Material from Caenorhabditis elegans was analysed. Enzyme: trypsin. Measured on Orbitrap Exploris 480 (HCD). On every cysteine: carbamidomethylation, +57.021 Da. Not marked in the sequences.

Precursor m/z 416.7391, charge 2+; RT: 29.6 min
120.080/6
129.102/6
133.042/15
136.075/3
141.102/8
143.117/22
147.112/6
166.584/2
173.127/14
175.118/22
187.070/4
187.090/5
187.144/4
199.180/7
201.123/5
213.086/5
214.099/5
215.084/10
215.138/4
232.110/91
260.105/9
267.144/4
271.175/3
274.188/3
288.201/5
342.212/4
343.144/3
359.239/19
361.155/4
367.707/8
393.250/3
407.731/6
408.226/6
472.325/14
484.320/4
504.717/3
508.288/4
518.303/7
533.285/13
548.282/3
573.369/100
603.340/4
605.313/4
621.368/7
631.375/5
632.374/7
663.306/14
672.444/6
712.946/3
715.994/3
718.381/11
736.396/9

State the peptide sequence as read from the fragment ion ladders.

The precursor at m/z 416.7391, charge 2+, has a neutral mass of 831.464 Da.

y series from the C-terminal end, starting value H2O + H+ (19.018):
y1 175.118: +156.100 = R
y2 288.201: +113.083 = L/I
y3 359.239: +71.038 = A
y4 472.325: +113.086 = L/I
y5 573.369: +101.044 = T
y6 672.444: +99.075 = V
What remains between the final y ion and the whole peptide (MH+)? 160.03 = C(+57.02)

From a start of one proton (1.007), the b ions read from the N-terminal end:
b2 260.105: +259.098 = a gap that may be C(+57.02) + V, or M + Q (this step gives no order)
b3 361.155: +101.050 = T

The peptide assignment is CVTIALR, for which the calculated mass is 831.464 Da. The ladders do not distinguish L from I.

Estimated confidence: 99%
Peaks accounted for: 175.118 (y1) | 288.201 (y2) | 359.239 (y3) | 472.325 (y4) | 573.369 (y5) | 672.444 (y6) | 260.105 (b2) | 361.155 (b3) | 271.175 (y2-NH3) | 342.212 (y3-NH3) | 343.144 (b3-H2O) | 133.042 (a1) | 232.110 (a2) | 407.731 (p-H2O++) | 408.226 (p-NH3++) | 173.127 (int(VT-CO)) | 187.144 (int(TI-CO)) | 201.123 (int(VT)) | 215.138 (int(TI))